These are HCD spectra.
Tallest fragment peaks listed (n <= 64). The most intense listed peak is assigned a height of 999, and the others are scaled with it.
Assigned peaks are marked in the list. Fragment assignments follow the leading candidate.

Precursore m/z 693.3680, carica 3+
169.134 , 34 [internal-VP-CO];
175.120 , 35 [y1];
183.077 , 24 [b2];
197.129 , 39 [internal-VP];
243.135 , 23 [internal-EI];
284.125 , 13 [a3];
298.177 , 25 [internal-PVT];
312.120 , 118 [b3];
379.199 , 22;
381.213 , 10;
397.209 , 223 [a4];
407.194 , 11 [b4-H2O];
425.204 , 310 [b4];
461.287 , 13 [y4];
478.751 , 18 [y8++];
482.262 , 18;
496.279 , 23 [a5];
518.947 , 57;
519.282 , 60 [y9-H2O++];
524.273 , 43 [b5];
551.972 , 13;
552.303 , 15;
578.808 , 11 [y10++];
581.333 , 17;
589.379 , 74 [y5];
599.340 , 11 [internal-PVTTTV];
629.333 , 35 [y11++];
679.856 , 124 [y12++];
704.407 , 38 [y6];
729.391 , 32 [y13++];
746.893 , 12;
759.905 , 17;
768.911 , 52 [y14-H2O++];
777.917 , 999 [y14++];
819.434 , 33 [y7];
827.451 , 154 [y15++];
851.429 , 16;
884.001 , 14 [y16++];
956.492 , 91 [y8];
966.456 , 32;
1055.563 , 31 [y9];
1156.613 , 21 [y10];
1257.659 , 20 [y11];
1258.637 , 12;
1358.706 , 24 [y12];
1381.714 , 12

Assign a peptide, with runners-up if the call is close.
1. (pyro)-QAEIVPVTTTVHDDKGTKR (0.99)

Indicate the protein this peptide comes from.
3-ketoacyl-CoA thiolase, peroxisomal (ACAA1, P09110), residues 220 to 238.

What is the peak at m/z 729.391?
The ion observed at m/z 729.391 is y13++. It represents the last 13 residues (VTTTVHDDKGTKR), charge 2+.